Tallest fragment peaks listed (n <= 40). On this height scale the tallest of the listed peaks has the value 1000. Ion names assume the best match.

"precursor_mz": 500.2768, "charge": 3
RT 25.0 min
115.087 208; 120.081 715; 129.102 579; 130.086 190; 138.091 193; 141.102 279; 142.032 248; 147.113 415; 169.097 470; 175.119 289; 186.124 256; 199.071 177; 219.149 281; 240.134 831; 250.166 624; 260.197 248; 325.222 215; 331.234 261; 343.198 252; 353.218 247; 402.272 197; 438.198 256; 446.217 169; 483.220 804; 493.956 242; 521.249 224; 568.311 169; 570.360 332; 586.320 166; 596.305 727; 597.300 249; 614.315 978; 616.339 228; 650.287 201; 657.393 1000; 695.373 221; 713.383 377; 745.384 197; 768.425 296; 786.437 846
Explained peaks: 147.113 [y1], 260.197 [y2], 331.234 [y3], 402.272 [y4], 250.166 [y5(2+)], 570.360 [y6], 657.393 [y7], 786.437 [y8], 614.315 [b5], 713.383 [b6], 129.102 [y1-18], 130.086 [y1-17], 768.425 [y8-18], 483.220 [b4-18], 596.305 [b5-18], 695.373 [b6-18], 586.320 [a5], 141.102 [internal AP-28], 169.097 [internal AP], 240.134 [internal APA], 353.218 [internal PAAL]
Shortlist: {"(cam)-EAKDLVESAPAALK": "50%", "EAK(cam)DLVESAPAALK": "10%", "EAKD(cam)LVESAPAALK": "5%", "E(cam)AKDLVESAPAALK": "5%"}
Positional isomers that this scan does not fully resolve.

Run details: Experimental condition: method: data-dependent acquisition. The proteins were cleaved with trypsin. These are HCD spectra.